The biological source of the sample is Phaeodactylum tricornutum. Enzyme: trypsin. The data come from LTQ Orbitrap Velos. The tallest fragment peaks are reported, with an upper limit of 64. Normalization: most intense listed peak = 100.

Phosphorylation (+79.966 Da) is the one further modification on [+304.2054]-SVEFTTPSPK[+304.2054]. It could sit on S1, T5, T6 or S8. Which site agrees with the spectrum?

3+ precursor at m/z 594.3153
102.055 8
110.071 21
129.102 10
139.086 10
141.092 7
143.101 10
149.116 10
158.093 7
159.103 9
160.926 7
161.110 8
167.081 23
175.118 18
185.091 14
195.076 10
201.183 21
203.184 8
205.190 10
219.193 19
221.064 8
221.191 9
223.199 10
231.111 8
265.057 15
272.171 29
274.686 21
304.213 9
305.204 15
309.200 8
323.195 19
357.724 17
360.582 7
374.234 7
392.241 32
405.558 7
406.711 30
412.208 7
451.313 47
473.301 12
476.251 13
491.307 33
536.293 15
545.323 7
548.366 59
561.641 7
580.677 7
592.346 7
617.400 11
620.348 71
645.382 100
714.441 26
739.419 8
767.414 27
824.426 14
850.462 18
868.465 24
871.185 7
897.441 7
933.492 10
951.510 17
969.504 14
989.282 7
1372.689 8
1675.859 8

Localization to S8 is in line with y4++ at 406.711 and b6 at 969.504; localization to T6 is not. Looking at y4++ at 406.711, b5 at 868.465 and b6 at 969.504, the match is with S8, not with T5. Checked against b1 at 392.241, b2 at 491.307 and b3 at 620.348: S8 fits, no fit for S1. Position of the modification: S8. Written out: [+304.2054]-SVEFTTPS[+79.9663]PK[+304.2054].

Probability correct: 0.99
Matched peaks: [(451.31, "y1"), (548.37, "y2"), (274.69, "y2++"), (406.71, "y4++"), (392.24, "b1"), (491.31, "b2"), (620.35, "b3"), (767.41, "b4"), (868.47, "b5"), (969.50, "b6"), (309.20, "y3-H3PO4++"), (714.44, "y4-H3PO4"), (357.72, "y4-H3PO4++"), (473.30, "b2-H2O"), (850.46, "b5-H2O"), (951.51, "b6-H2O"), (592.35, "a3"), (739.42, "a4"), (265.06, "internal-PS[+79.9663]"), (102.06, "imm. E")]